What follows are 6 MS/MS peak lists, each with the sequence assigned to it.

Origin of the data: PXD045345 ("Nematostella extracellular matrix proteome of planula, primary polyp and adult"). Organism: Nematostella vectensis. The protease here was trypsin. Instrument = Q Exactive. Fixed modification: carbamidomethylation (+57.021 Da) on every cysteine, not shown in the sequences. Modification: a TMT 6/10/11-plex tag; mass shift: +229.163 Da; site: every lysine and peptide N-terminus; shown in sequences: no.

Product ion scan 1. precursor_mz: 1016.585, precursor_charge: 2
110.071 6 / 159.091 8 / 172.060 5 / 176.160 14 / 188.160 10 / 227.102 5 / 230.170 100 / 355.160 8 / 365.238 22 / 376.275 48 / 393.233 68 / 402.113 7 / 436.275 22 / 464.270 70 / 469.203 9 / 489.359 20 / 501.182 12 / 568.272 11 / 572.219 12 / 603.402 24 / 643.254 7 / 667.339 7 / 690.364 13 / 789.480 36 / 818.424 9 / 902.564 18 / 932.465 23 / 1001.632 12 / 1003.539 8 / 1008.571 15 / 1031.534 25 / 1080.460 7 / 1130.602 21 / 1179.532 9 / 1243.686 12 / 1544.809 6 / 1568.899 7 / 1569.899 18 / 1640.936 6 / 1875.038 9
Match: YAPEQNVVIWNIK
Confidence: very high
Modified residues: only the fixed ones
Monoisotopic mass: 2031.1559 Da
Taxon: Nematostella vectensis
Order taken from the database: P3-E4
What each peak is:
110.071 6 <unknown> / 159.091 8 <immonium W> / 172.060 5 <unknown> / 176.160 14 <unknown> / 188.160 10 <unknown> / 227.102 5 <internal PE> / 230.170 100 <whole tag> / 355.160 8 <internal PEQ> / 365.238 22 <a1> / 376.275 48 <y1> / 393.233 68 <b1> / 402.113 7 <unknown> / 436.275 22 <a2> / 464.270 70 <b2> / 469.203 9 <internal PEQN> / 489.359 20 <y2> / 501.182 12 <unknown> / 568.272 11 <internal PEQNV> / 572.219 12 <unknown> / 603.402 24 <y3> / 643.254 7 <unknown> / 667.339 7 <internal PEQNVV> / 690.364 13 <b4> / 789.480 36 <y4> / 818.424 9 <b5> / 902.564 18 <y5> / 932.465 23 <b6> / 1001.632 12 <y6> / 1003.539 8 <a7> / 1008.571 15 <unknown> / 1031.534 25 <b7> / 1080.460 7 <unknown> / 1130.602 21 <b8> / 1179.532 9 <unknown> / 1243.686 12 <b9> / 1544.809 6 <unknown> / 1568.899 7 <y11> / 1569.899 18 <unknown> / 1640.936 6 <unknown> / 1875.038 9 <unknown>

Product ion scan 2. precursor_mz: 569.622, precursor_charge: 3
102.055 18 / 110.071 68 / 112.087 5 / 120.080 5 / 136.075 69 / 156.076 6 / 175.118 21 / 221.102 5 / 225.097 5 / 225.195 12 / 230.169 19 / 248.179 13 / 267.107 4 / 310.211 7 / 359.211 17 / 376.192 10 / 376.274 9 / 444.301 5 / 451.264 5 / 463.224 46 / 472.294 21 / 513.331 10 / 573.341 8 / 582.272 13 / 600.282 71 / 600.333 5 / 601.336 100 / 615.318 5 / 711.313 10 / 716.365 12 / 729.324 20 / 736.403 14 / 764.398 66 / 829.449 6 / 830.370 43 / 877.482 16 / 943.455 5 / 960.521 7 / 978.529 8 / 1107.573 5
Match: EIEYITEHSSNR
Confidence: very high
Modified residues: only the fixed ones
Monoisotopic mass: 1705.8474 Da
Taxon: Nematostella vectensis
Order taken from the database: S10-N11
What each peak is:
102.055 18 <immonium E> / 110.071 68 <immonium H> / 112.087 5 <immonium R-NH3> / 120.080 5 <unknown> / 136.075 69 <immonium Y> / 156.076 6 <unknown> / 175.118 21 <y1> / 221.102 5 <unknown> / 225.097 5 <internal HS> / 225.195 12 <unknown> / 230.169 19 <whole tag> / 248.179 13 <unknown> / 267.107 4 <internal EH> / 310.211 7 <unknown> / 359.211 17 <b1> / 376.192 10 <y3> / 376.274 9 <unknown> / 444.301 5 <a2> / 451.264 5 <unknown> / 463.224 46 <y4> / 472.294 21 <b2> / 513.331 10 <unknown> / 573.341 8 <a3> / 582.272 13 <y5-H2O> / 600.282 71 <y5> / 600.333 5 <unknown> / 601.336 100 <b3> / 615.318 5 <unknown> / 711.313 10 <y6-H2O> / 716.365 12 <unknown> / 729.324 20 <y6> / 736.403 14 <a4> / 764.398 66 <b4> / 829.449 6 <unknown> / 830.370 43 <y7> / 877.482 16 <b5> / 943.455 5 <y8> / 960.521 7 <b6-H2O> / 978.529 8 <b6> / 1107.573 5 <b7>

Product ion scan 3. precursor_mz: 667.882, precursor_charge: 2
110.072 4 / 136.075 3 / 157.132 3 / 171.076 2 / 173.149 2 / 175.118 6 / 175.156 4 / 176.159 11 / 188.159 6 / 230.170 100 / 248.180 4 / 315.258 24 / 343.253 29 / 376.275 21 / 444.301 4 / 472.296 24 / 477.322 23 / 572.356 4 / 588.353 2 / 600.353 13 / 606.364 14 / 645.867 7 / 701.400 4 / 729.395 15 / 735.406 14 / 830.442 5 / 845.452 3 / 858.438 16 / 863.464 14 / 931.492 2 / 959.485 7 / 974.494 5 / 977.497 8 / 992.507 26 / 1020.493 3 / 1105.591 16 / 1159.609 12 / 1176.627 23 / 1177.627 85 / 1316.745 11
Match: IEQEETK
Confidence: very high
Modified residues: only the fixed ones
Monoisotopic mass: 1333.7495 Da
Taxon: Nematostella vectensis
Order taken from the database: none
What each peak is:
110.072 4 <unknown> / 136.075 3 <unknown> / 157.132 3 <unknown> / 171.076 2 <unknown> / 173.149 2 <unknown> / 175.118 6 <unknown> / 175.156 4 <unknown> / 176.159 11 <unknown> / 188.159 6 <unknown> / 230.170 100 <whole tag> / 248.180 4 <unknown> / 315.258 24 <a1> / 343.253 29 <b1> / 376.275 21 <y1> / 444.301 4 <a2> / 472.296 24 <b2> / 477.322 23 <y2> / 572.356 4 <a3> / 588.353 2 <y3-H2O> / 600.353 13 <b3> / 606.364 14 <y3> / 645.867 7 <unknown> / 701.400 4 <a4> / 729.395 15 <b4> / 735.406 14 <y4> / 830.442 5 <a5> / 845.452 3 <y5-H2O> / 858.438 16 <b5> / 863.464 14 <y5> / 931.492 2 <a6> / 959.485 7 <b6> / 974.494 5 <y6-H2O> / 977.497 8 <unknown> / 992.507 26 <y6> / 1020.493 3 <unknown> / 1105.591 16 <unknown> / 1159.609 12 <unknown> / 1176.627 23 <unknown> / 1177.627 85 <unknown> / 1316.745 11 <unknown>

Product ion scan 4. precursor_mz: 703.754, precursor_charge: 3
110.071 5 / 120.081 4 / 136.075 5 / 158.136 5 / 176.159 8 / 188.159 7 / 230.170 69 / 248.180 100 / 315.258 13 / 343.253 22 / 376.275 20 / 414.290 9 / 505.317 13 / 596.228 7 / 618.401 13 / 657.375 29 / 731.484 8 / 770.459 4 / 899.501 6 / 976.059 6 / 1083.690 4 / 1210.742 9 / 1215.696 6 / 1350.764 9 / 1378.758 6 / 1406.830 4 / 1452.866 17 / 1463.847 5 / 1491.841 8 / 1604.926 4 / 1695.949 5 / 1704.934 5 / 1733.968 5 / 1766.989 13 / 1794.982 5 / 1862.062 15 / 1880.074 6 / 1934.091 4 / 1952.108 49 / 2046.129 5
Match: QLAEVEALHASLLEK
Confidence: high
Modified residues: only the fixed ones
Monoisotopic mass: 2108.2247 Da
Taxon: Nematostella vectensis
Order taken from the database: Q1-V5, A7-S11
What each peak is:
110.071 5 <immonium H> / 120.081 4 <unknown> / 136.075 5 <unknown> / 158.136 5 <unknown> / 176.159 8 <unknown> / 188.159 7 <unknown> / 230.170 69 <whole tag> / 248.180 100 <unknown> / 315.258 13 <unknown> / 343.253 22 <unknown> / 376.275 20 <y1> / 414.290 9 <unknown> / 505.317 13 <y2> / 596.228 7 <unknown> / 618.401 13 <y3> / 657.375 29 <unknown> / 731.484 8 <y4> / 770.459 4 <b5> / 899.501 6 <b6> / 976.059 6 <unknown> / 1083.690 4 <unknown> / 1210.742 9 <y9> / 1215.696 6 <unknown> / 1350.764 9 <a11> / 1378.758 6 <b11> / 1406.830 4 <unknown> / 1452.866 17 <unknown> / 1463.847 5 <a12> / 1491.841 8 <b12> / 1604.926 4 <b13> / 1695.949 5 <unknown> / 1704.934 5 <unknown> / 1733.968 5 <b14> / 1766.989 13 <unknown> / 1794.982 5 <unknown> / 1862.062 15 <unknown> / 1880.074 6 <unknown> / 1934.091 4 <unknown> / 1952.108 49 <unknown> / 2046.129 5 <unknown>

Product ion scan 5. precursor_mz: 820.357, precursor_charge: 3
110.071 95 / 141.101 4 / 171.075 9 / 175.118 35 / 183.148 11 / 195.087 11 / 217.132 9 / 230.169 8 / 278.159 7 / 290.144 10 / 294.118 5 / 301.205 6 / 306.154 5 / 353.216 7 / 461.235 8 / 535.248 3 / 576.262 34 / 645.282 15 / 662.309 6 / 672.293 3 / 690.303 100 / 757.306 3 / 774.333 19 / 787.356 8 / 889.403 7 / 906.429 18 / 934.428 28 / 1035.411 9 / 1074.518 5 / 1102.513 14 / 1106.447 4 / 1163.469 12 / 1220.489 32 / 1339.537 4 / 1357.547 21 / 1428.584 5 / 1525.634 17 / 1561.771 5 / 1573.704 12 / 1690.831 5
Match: ACDNPFPAHGGATCPGSNEDR
Confidence: very high
Modified residues: only the fixed ones
Monoisotopic mass: 2458.0593 Da
Taxon: Nematostella vectensis
Order taken from the database: T13-C14, P15-E19
What each peak is:
110.071 95 <immonium H> / 141.101 4 <unknown> / 171.075 9 <unknown> / 175.118 35 <y1> / 183.148 11 <unknown> / 195.087 11 <internal HG> / 217.132 9 <unknown> / 230.169 8 <whole tag> / 278.159 7 <unknown> / 290.144 10 <y2> / 294.118 5 <unknown> / 301.205 6 <b1> / 306.154 5 <internal PAH> / 353.216 7 <unknown> / 461.235 8 <b2> / 535.248 3 <unknown> / 576.262 34 <b3> / 645.282 15 <unknown> / 662.309 6 <a4> / 672.293 3 <b4-H2O> / 690.303 100 <b4> / 757.306 3 <y7-NH3> / 774.333 19 <y7> / 787.356 8 <b5> / 889.403 7 <unknown> / 906.429 18 <a6> / 934.428 28 <b6> / 1035.411 9 <y9> / 1074.518 5 <a8> / 1102.513 14 <b8> / 1106.447 4 <y10> / 1163.469 12 <y11> / 1220.489 32 <y12> / 1339.537 4 <y13-H2O> / 1357.547 21 <y13> / 1428.584 5 <y14> / 1525.634 17 <y15> / 1561.771 5 <unknown> / 1573.704 12 <unknown> / 1690.831 5 <unknown>

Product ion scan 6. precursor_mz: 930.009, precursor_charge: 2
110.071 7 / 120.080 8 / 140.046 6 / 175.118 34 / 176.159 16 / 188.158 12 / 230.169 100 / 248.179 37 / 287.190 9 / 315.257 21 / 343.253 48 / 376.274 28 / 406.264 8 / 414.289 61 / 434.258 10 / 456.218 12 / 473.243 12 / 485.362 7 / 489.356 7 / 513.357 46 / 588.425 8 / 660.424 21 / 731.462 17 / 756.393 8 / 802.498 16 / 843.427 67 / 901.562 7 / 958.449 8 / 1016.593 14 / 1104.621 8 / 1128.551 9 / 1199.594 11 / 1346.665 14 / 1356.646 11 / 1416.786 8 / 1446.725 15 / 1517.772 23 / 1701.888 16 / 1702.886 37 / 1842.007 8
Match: LAVFAAVDSPVSPSNR
Confidence: very high
Modified residues: only the fixed ones
Monoisotopic mass: 1858.0152 Da
Taxon: Nematostella vectensis
Order taken from the database: P10-S12, P13-N15
What each peak is:
110.071 7 <unknown> / 120.080 8 <immonium F> / 140.046 6 <unknown> / 175.118 34 <y1> / 176.159 16 <unknown> / 188.158 12 <unknown> / 230.169 100 <whole tag> / 248.179 37 <unknown> / 287.190 9 <unknown> / 315.257 21 <a1> / 343.253 48 <b1> / 376.274 28 <unknown> / 406.264 8 <unknown> / 414.289 61 <b2> / 434.258 10 <unknown> / 456.218 12 <y4-NH3> / 473.243 12 <y4> / 485.362 7 <a3> / 489.356 7 <unknown> / 513.357 46 <b3> / 588.425 8 <unknown> / 660.424 21 <b4> / 731.462 17 <b5> / 756.393 8 <y7> / 802.498 16 <b6> / 843.427 67 <y8> / 901.562 7 <b7> / 958.449 8 <y9> / 1016.593 14 <b8> / 1104.621 8 <unknown> / 1128.551 9 <y11> / 1199.594 11 <y12> / 1346.665 14 <y13> / 1356.646 11 <unknown> / 1416.786 8 <unknown> / 1446.725 15 <unknown> / 1517.772 23 <unknown> / 1701.888 16 <unknown> / 1702.886 37 <unknown> / 1842.007 8 <unknown>